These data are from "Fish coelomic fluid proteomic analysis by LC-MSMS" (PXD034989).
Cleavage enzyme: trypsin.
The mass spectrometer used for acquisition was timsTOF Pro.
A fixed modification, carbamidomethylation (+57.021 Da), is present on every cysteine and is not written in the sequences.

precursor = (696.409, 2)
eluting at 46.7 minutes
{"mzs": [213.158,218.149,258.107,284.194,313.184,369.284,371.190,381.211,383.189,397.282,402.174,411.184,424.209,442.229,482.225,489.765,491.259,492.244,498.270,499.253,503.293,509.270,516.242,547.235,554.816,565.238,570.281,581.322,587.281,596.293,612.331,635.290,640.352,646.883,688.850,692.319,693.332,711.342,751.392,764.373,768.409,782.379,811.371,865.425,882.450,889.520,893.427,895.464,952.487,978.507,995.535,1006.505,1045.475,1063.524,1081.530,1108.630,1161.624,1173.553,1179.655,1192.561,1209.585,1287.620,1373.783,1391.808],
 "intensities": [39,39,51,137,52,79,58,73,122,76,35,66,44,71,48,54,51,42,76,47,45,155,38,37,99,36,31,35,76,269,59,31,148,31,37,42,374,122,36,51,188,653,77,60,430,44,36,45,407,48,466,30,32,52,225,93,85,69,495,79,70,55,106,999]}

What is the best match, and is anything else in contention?
VLAILNQHLNTR
Reliability: 0.99

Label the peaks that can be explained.
* 503.293 = y4
* 640.352 = y5
* 768.409 = y6
* 882.450 = y7
* 995.535 = y8
* 498.270 = y8++
* 1108.630 = y9
* 554.816 = y9++
* 1179.655 = y10
* 646.883 = y11++
* 213.158 = b2
* 284.194 = b3
* 397.282 = b4
* 889.520 = b8
* 751.392 = y6-NH3
* 865.425 = y7-NH3
* 978.507 = y8-NH3
* 489.765 = y8-NH3++
* 581.322 = y10-H2O++
* 369.284 = a4
* 1391.808 = precursor

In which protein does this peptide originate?
Elongation factor 1-gamma-like (eef1g, A0A8C1GPQ3, Cyprinus carpio), residues 151 to 162 (shared; other genes: 6).

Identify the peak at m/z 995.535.
m/z 995.535 represents y8, namely the last 8 residues (LNQHLNTR), charge 1+.

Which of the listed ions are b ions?
b2, b3, b4 and b8.

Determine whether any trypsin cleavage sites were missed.
No missed cleavages.